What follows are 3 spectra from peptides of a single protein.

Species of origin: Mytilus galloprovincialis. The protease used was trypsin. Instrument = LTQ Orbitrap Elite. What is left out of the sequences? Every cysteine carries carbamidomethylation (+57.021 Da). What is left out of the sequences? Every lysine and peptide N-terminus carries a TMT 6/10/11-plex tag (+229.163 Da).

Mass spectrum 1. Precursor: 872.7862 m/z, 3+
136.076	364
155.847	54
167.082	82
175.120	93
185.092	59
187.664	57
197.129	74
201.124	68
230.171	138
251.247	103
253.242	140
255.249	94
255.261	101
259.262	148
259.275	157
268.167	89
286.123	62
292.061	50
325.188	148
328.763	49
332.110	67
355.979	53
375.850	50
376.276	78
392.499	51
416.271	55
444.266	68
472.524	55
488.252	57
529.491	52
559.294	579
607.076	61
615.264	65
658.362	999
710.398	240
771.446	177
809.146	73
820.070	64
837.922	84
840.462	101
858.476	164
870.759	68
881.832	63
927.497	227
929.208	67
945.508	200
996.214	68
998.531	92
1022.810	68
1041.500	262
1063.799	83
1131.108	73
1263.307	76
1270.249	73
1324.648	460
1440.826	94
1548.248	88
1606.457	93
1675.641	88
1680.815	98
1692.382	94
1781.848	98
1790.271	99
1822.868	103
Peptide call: DVDVLSSALYPSVTDDFLQFR
Confidence: 99%
Next best: none close
Peaks accounted for: 136.08 immonium Y | 167.08 internal PS-H2O | 175.12 y1 | 185.09 internal PS | 201.12 internal LS | 230.17 cleaved tag | 332.11 internal TDD | 416.27 a2 | 444.27 b2 | 559.29 b3 | 615.26 internal PSVTDD | 658.36 b4 | 710.40 y5 | 771.45 b5 | 840.46 b6-H2O | 858.48 b6 | 927.50 b7-H2O | 945.51 b7 | 998.53 b8-H2O | 1041.50 y8 | 1324.65 y11

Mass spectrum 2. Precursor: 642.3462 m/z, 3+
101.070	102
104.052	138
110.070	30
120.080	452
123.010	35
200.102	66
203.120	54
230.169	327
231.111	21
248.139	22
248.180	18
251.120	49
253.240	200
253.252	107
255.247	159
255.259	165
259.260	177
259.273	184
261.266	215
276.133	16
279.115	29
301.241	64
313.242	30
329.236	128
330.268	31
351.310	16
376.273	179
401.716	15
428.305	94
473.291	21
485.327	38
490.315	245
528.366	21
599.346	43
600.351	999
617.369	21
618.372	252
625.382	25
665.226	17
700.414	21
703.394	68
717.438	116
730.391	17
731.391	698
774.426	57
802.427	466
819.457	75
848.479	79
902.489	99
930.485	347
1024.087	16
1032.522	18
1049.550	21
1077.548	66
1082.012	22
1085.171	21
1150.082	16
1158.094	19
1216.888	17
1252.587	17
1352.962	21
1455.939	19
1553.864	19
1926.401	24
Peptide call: VVGDMAQFMVQNK
Confidence: 99%
Next best: none close
Peaks accounted for: 101.07 immonium Q | 104.05 immonium M | 120.08 immonium F | 200.10 internal AQ | 230.17 cleaved tag | 248.14 internal QF-CO | 251.12 internal FM-CO | 276.13 internal QF | 279.12 internal FM | 301.24 a1 | 329.24 b1 | 376.27 y1 | 428.31 b2 | 473.29 y2-NH3 | 485.33 b3 | 490.32 y2 | 600.35 b4 | 618.37 y3 | 700.41 y4-NH3 | 703.39 a5 | 717.44 y4 | 731.39 b5 | 802.43 b6 | 848.48 y5 | 902.49 a7 | 930.49 b7 | 1077.55 b8

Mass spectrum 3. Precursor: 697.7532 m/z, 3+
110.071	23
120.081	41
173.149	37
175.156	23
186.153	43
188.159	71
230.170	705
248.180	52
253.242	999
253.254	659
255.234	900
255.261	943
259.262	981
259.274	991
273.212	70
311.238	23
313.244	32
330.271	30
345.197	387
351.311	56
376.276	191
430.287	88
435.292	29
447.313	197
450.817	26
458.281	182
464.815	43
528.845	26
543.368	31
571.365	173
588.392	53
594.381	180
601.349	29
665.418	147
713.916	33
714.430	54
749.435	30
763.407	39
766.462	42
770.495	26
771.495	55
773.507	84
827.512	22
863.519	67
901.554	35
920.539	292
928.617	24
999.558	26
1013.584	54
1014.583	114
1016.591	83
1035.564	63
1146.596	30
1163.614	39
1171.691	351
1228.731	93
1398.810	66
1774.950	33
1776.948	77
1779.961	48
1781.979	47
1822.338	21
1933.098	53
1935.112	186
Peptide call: DILKQDGPTAFAK
Confidence: 99%
Next best: none close
Peaks accounted for: 120.08 immonium F | 230.17 cleaved tag | 345.20 b1 | 376.28 y1 | 430.29 a2 | 447.31 y2 | 458.28 b2 | 464.82 b4(2+) | 528.85 b5(2+) | 543.37 a3 | 571.37 b3 | 594.38 y3 | 601.35 internal KQD | 665.42 y4 | 713.92 b9(2+) | 714.43 internal LKQD | 749.44 b10(2+) | 766.46 y5 | 863.52 y6 | 920.54 y7 | 928.62 b4 | 1035.56 y8 | 1146.60 y9-NH3 | 1163.61 y9 | 1228.73 b7

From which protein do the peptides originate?
Pyruvate carboxylase (MGAL_10B041924, A0A8B6G4G5).

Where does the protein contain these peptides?
DILKQDGPTAFAK (109-121), VVGDMAQFMVQNK (479-491), DVDVLSSALYPSVTDDFLQFR (570-590).

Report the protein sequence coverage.
The covered part amounts to 47 of 748 residues (6%).